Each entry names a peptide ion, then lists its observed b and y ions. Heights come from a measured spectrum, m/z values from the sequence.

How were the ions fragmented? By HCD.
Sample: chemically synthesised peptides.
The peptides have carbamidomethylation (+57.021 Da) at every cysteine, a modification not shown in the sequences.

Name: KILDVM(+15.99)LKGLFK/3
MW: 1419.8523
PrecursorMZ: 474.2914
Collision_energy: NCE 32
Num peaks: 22
147.113 89 y1
242.186 21 b2
294.181 75 y2
355.270 7 b3
407.265 11 y3
426.754 21 y7++
464.287 82 y4
470.297 21 b4
476.288 71 y8++
507.804 7 b9++
533.802 50 y9++
564.346 7 b10++
569.366 29 b5
590.344 100 y10++
592.382 61 y5
646.886 46 y11++
705.466 54 y6
716.401 11 b6
829.485 11 b7
852.501 32 y7
951.570 18 y8
1066.597 29 y9

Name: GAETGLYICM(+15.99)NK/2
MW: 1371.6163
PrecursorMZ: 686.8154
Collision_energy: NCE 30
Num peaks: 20
129.066 45 b2
147.113 5 y1
258.108 24 b3
261.156 12 y2
359.156 16 b4
408.191 22 y3
416.178 13 b5
422.688 4 y6++
479.230 3 y7++
529.262 11 b6
558.265 3 y9++
568.222 71 y4
681.306 65 y5
692.325 6 b7
805.409 2 b8
844.369 100 y6
957.453 23 y7
1014.475 54 y8
1115.522 29 y9
1244.565 3 y10

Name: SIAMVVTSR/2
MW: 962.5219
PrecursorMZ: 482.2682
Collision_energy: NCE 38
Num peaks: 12
175.119 22 y1
201.123 47 b2
262.151 5 y2
272.160 27 b3
363.199 13 y3
403.201 3 b4
462.267 38 y4
502.269 1 b5
561.336 46 y5
692.376 33 y6
763.413 100 y7
876.497 2 y8

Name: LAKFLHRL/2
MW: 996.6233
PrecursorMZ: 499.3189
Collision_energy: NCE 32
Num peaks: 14
132.102 2 y1
185.128 7 b2
288.203 8 y2
313.223 3 b3
343.211 3 y5++
407.258 37 y6++
425.262 30 y3
433.772 4 b7++
442.777 38 y7++
460.292 12 b4
538.346 47 y4
685.414 100 y5
813.509 33 y6
884.547 13 y7

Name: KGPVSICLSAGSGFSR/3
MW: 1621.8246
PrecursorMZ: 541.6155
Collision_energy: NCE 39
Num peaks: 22
175.119 17 y1
186.124 2 b2
262.151 8 y2
283.176 1 b3
291.684 2 b6++
371.699 4 b7++
382.245 10 b4
409.219 8 y3
428.241 2 b8++
466.241 26 y4
469.277 19 b5
471.758 2 b9++
553.273 22 y5
582.361 47 b6
610.294 100 y6
681.331 50 y7
742.392 36 b7
768.363 54 y8
855.476 9 b8
881.448 10 y9
942.508 3 b9
1041.478 2 y10

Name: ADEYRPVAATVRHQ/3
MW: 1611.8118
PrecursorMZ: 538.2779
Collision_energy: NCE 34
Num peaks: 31
147.076 23 y1
187.071 35 b2
270.156 3 y4++
284.135 11 y2
316.114 6 b3
318.143 5 b5++
320.680 14 y5++
356.198 8 y6++
366.669 9 b6++
391.717 5 y7++
416.203 5 b7++
440.236 14 y3
451.722 5 b8++
489.778 5 y9++
539.305 21 y4
567.828 13 y10++
635.278 19 b5
640.353 50 y5
649.360 62 y11++
665.349 18 b12++
711.390 36 y6
713.881 91 y12++
733.879 10 b13++
771.395 100 y13++
782.427 25 y7
831.400 17 b7
881.495 3 y8
902.437 20 b8
973.474 8 b9
978.548 15 y9
1074.521 2 b10

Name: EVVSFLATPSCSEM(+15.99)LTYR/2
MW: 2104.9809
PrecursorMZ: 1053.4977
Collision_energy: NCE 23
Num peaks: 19
175.119 2 y1
328.187 1 b3
338.182 4 y2
415.219 2 b4
439.230 3 y3
562.287 4 b5
675.371 16 b6
699.349 2 y5
746.408 20 b7
772.858 2 y13++
847.456 24 b8
889.908 6 y15++
915.424 1 y7
939.442 3 y16++
1162.487 2 y9
1259.539 100 y10
1360.587 32 y11
1431.624 19 y12
1544.708 7 y13

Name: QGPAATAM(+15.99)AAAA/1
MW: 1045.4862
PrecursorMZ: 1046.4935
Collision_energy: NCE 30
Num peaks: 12
283.140 13 b3
354.177 27 b4
425.214 23 b5
450.202 34 y5
521.239 24 y6
526.262 56 b6
597.299 80 b7
622.286 21 y7
744.334 66 b8
815.372 68 b9
886.409 100 b10
957.446 77 b11

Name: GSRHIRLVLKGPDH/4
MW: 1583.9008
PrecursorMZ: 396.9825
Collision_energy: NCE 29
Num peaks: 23
156.077 62 y1
184.582 24 y3++
213.093 27 y4++
219.614 1 b4++
271.104 22 y2
274.168 5 b7+++
277.140 6 y5++
301.162 4 b3
307.191 7 b8+++
354.207 18 b6++
368.156 22 y3
387.584 3 b10+++
406.591 20 b11+++
410.749 21 b7++
425.178 91 y4
428.923 2 y11+++
438.221 3 b4
460.283 100 b8++
477.284 8 b13+++
516.825 83 b9++
553.273 10 y5
580.872 30 b10++
609.383 2 b11++

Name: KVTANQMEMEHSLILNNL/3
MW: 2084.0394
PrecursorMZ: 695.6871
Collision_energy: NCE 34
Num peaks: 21
132.102 32 y1
228.171 16 b2
246.145 25 y2
257.653 3 b5++
329.218 5 b3
360.188 5 y3
400.255 9 b4
473.272 3 y4
514.298 4 b5
642.357 12 b6
650.295 47 b11++
693.811 100 b12++
750.353 69 b13++
773.397 8 b7
806.895 45 b14++
863.437 8 b15++
902.440 7 b8
920.458 9 b16++
978.979 5 y17++
1033.480 4 b9
1162.523 13 b10